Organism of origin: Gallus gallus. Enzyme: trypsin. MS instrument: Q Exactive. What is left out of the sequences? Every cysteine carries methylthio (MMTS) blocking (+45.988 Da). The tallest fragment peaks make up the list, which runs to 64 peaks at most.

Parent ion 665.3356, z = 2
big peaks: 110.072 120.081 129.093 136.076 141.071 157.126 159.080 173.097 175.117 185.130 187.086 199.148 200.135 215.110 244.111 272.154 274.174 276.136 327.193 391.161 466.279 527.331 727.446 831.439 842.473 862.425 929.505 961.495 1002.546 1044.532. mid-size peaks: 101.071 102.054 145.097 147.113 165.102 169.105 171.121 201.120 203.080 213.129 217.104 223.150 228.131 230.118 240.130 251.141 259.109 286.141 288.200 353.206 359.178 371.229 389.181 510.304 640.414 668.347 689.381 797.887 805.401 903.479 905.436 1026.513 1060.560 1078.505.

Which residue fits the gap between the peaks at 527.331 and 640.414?
Gap: 113.083 | Match: leucine or isoleucine (L/I) | Residue mass: 113.084

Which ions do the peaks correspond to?
y1	175.12
b3	286.14
y2	288.20
y5-NH3	510.30
y5	527.33
y6	640.41
y7	727.45
y8	842.47
y9	929.51
y10-H2O	1026.51
y10	1044.53

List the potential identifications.
* ADVDSDSLPAAIR | high

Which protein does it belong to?
SEC24 homolog C, COPII coat complex component (SEC24C, A0A3Q2UGR5), residues 1005 to 1017.

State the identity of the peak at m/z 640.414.
Peak m/z 640.414 -> y6: the last 6 residues (LPAAIR), charge 1+.

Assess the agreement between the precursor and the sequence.
The calculated m/z is 665.3359, so the error is -0.4 ppm.